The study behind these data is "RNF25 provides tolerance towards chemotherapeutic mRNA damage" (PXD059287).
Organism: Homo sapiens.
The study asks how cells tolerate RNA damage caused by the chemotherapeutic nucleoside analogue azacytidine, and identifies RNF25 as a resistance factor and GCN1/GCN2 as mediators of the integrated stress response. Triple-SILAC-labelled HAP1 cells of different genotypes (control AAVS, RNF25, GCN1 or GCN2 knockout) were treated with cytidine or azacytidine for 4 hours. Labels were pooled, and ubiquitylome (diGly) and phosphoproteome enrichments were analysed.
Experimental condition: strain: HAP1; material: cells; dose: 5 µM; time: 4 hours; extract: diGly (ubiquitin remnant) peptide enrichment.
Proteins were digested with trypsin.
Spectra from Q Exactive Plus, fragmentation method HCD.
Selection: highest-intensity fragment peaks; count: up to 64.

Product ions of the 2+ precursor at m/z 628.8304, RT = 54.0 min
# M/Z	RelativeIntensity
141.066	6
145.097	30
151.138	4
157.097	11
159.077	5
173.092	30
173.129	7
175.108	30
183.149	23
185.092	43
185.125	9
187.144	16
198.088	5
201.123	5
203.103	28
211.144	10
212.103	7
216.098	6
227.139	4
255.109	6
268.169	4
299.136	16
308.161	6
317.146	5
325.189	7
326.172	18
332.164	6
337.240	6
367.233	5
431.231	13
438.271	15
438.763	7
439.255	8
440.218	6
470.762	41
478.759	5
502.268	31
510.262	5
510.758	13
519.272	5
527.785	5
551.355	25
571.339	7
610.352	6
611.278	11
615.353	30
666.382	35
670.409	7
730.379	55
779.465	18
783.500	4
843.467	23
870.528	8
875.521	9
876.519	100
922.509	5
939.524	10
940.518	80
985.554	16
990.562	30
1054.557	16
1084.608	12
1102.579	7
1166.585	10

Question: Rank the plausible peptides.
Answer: TTNPLDLAVM(+15.99)R(+10.01)
Chance of being right: 99%
Alternative assignments: none in contention

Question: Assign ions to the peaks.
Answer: 175.108 -> a(2), 183.149 -> int PL-28, 185.092 -> b(2)-18, 185.125 -> y(1), 198.088 -> int TN-18, 203.103 -> b(2), 211.144 -> int PL, 212.103 -> int NP, 216.098 -> int TN, 299.136 -> b(3)-18, 317.146 -> b(3), 325.189 -> int NPL, 326.172 -> int PLD, 332.164 -> y(2), 367.233 -> y(3)-64, 431.231 -> y(3), 438.271 -> y(4)-64, 438.763 -> y(8)-64(2+), 439.255 -> int PLDL, 470.762 -> y(8)(2+), 502.268 -> y(4), 510.262 -> b(5)-17, 519.272 -> y(9)-17(2+), 527.785 -> y(9)(2+), 551.355 -> y(5)-64, 615.353 -> y(5), 666.382 -> y(6)-64, 730.379 -> y(6), 779.465 -> y(7)-64, 843.467 -> y(7), 876.519 -> y(8)-64, 922.509 -> y(8)-18, 940.518 -> y(8), 990.562 -> y(9)-64, 1054.557 -> y(9)

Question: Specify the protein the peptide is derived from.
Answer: Bromodomain adjacent to zinc finger domain protein 2A (BAZ2A, Q9UIF9), residues 1579 to 1589.